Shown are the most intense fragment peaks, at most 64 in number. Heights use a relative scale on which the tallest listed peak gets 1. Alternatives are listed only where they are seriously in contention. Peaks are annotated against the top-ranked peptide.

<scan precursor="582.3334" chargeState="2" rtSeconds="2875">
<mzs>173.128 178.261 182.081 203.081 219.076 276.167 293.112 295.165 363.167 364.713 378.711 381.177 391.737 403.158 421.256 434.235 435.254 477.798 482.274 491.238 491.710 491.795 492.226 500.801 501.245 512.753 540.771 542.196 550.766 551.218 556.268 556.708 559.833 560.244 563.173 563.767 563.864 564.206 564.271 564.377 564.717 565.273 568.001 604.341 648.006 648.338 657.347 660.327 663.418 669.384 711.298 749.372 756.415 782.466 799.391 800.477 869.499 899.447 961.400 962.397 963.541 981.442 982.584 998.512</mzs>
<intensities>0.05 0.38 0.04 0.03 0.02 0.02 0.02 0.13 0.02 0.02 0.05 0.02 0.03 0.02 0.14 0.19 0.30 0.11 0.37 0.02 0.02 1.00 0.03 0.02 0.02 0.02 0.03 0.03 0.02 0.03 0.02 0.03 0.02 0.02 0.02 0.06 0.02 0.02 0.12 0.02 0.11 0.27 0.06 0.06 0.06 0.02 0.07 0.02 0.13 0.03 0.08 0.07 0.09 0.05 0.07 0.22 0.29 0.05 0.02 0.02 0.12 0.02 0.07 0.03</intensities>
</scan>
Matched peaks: 491.795 [b8++] | 482.274 [y7++] | 435.254 [b7++] | 869.499 [b7] | 800.477 [y6] | 295.165 [y2] | 663.418 [y5] | 963.541 [y7] | 756.415 [b6] | 982.584 [b8] | 657.347 [b5] | 378.711 [b6++] | 173.128 [a2] | 182.081 [y1] | 501.245 [b4]
Best match: SLYHRVLLY
Confidence: 99%
PTMs: none | Molecular formula: C56H86N14O13 | Error: +2.0 ppm | Intensity explained: 53% | Cleavages seen: 7 of 8 | Organism: Homo sapiens | Neutral mass: 1162.652 Da | Residues whose order the peaks leave open: S1-L2

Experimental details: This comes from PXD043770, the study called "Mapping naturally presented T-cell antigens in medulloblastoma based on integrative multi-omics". Organism: Homo sapiens. Sample details: material: brain tumor tissue; clinical group: medulloblastoma; extract: HLA class I immunoprecipitation (W6/32). Keep in mind that nobody digested this sample with a protease before measuring it. Mass spectrometer: Orbitrap Fusion Lumos. Fragmentation method: CID.